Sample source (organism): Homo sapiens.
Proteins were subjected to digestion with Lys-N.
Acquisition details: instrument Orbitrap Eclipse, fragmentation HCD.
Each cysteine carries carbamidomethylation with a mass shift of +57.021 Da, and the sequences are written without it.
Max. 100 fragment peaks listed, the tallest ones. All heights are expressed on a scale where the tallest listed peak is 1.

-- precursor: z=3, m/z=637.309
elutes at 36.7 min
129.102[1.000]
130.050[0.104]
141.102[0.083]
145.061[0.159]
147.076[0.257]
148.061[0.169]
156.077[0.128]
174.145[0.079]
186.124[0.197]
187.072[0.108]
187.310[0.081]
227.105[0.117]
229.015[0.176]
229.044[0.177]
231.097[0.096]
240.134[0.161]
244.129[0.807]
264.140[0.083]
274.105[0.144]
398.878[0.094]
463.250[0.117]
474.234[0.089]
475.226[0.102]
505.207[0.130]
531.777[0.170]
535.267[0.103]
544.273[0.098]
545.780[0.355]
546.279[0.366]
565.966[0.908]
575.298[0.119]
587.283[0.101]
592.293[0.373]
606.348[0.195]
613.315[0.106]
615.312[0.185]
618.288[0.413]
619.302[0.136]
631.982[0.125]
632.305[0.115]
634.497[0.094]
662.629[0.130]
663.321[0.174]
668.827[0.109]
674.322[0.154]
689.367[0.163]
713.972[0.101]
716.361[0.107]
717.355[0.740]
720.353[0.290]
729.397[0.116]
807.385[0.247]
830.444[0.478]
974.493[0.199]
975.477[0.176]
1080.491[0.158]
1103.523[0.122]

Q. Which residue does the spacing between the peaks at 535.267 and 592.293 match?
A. The gap comes to 57.026. The residue that fits is glycine (G), residue mass 57.021.

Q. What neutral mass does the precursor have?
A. Applying (m/z − 1.00728) × 3 yields 1908.905 Da.

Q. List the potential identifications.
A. KDTCIVISGESGAGKTEAS
Match confidence: confident

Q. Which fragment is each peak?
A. 244.129 -> b2 | 717.355 -> b6 | 830.444 -> b7 | 618.288 -> b5 | 592.293 -> y6 | 720.353 -> y8 | 807.385 -> y9 | 974.493 -> b9 | 663.321 -> y7 | 689.367 -> a6 | 1080.491 -> y12 | 274.105 -> internal-SGE | 505.207 -> b4 | 1103.523 -> b10 | 227.105 -> b2-NH3 | 535.267 -> y5 | 587.283 -> b11-NH3²⁺ | 474.234 -> internal-TCIV

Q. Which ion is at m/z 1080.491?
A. Ion y12 is the peak at m/z 1080.491: the last 12 residues (SGESGAGKTEAS), charge 1+.

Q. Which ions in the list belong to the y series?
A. y5, y6, y7, y8, y9 and y12.

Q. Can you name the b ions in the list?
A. b2, b4, b5, b6, b7, b9 and b10.